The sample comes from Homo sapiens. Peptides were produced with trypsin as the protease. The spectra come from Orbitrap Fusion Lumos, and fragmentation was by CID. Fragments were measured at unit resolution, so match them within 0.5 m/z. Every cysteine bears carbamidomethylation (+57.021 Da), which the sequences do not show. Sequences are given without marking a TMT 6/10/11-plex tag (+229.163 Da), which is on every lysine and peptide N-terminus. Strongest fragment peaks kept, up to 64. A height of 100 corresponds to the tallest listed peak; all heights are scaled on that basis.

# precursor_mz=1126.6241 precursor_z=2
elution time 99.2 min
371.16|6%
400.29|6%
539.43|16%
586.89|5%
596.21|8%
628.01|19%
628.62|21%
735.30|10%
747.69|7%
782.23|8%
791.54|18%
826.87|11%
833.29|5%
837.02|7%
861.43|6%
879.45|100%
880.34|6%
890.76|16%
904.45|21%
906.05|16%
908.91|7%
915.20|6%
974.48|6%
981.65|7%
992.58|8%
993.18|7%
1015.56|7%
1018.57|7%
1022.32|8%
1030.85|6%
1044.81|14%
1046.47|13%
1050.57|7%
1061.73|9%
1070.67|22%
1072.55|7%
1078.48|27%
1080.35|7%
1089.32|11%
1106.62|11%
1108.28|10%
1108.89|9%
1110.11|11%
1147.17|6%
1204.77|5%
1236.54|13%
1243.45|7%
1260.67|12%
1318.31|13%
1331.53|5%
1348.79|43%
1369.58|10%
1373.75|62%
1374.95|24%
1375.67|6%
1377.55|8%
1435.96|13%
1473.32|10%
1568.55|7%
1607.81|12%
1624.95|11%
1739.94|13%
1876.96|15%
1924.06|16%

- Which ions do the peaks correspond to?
  539.43 (y2+), 879.45 (y5+), 992.58 (y6+), 1106.62 (y7+), 1348.79 (y9+), 1624.95 (y11+), 1739.94 (y12+), 1924.06 (y14+), 400.29 (b2+), 628.62 (b4+), 791.54 (b5+), 904.45 (b6+), 1018.57 (b7+), 1260.67 (b9+), 1373.75 (b10+), 1876.96 (b14+), 974.48 (y6-H2O+), 1607.81 (y11-NH3+), 880.34 (y5+ 13C)

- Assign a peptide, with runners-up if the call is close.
  VAIDYINQNLPWGYK (secure, 99%)

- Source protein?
  Alpha-2-HS-glycoprotein (AHSG, P02765), residues 43 to 57.

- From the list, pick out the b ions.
  b2, b4, b5, b6, b7, b9, b10 and b14.

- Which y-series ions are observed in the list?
  y2, y5, y6, y7, y9, y11, y12 and y14.

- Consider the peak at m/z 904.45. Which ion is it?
  Peak m/z 904.45 -> b6+: the first 6 residues (VAIDYI), charge 1+.